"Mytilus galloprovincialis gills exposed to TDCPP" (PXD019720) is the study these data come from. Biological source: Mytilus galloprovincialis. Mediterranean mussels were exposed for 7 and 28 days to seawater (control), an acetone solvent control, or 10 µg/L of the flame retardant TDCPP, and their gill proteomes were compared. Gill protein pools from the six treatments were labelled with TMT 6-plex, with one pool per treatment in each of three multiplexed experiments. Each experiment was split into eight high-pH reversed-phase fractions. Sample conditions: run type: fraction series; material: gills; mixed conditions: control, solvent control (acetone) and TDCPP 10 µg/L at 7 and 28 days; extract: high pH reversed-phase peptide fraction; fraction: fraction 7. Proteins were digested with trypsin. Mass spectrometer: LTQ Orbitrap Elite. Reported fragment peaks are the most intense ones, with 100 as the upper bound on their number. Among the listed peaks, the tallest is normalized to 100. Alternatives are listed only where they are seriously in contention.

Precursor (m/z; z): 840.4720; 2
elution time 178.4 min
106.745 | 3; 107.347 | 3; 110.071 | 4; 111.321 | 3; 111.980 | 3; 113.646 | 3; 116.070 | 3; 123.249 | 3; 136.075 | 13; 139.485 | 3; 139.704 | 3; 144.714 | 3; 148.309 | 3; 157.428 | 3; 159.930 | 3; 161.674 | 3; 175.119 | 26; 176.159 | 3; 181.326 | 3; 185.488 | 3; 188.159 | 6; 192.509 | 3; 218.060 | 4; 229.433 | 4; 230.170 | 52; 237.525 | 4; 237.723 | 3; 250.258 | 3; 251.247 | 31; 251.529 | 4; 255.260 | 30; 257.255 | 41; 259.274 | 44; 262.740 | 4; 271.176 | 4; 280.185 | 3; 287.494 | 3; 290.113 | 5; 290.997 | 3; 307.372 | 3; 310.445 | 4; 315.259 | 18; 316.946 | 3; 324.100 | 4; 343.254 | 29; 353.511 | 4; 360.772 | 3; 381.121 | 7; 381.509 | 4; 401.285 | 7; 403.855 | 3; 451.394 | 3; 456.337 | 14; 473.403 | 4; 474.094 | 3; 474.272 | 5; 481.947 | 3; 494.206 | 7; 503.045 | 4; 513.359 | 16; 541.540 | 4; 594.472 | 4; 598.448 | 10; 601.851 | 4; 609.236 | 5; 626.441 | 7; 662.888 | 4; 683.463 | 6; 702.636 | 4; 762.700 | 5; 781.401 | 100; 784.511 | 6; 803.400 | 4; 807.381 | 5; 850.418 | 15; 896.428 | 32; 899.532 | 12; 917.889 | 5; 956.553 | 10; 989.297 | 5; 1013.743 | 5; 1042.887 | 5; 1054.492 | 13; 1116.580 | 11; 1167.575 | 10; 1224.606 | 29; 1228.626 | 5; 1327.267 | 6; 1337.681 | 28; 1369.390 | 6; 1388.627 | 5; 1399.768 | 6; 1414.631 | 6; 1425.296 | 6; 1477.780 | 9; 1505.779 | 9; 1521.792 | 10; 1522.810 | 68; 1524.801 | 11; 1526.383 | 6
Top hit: [TMT6plex]-LLGIGTN[Deamidated]GC[Carbamidomethyl]YLIR
Conf.: 0.99
PTMs: a TMT 6/10/11-plex tag on the N-terminus, deamidation on N7 and carbamidomethylation on C9; Mass error: +0.9 ppm; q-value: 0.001; Residues the ladder does not order: none
Fragment ions:
* 136.075 = imm(Y)
* 175.119 = y_1
* 230.170 = whole tag
* 271.176 = y_2-NH3
* 315.259 = a_1
* 343.254 = b_1
* 381.121 = internal GC[Carbamidomethyl]Y
* 401.285 = y_3
* 456.337 = b_2
* 494.206 = internal GC[Carbamidomethyl]YL
* 513.359 = b_3
* 598.448 = a_4
* 626.441 = b_4
* 683.463 = b_5
* 781.401 = y_6
* 784.511 = b_6
* 896.428 = y_7
* 899.532 = b_7
* 956.553 = b_8
* 1054.492 = y_9
* 1116.580 = b_9
* 1167.575 = y_10
* 1224.606 = y_11
* 1337.681 = y_12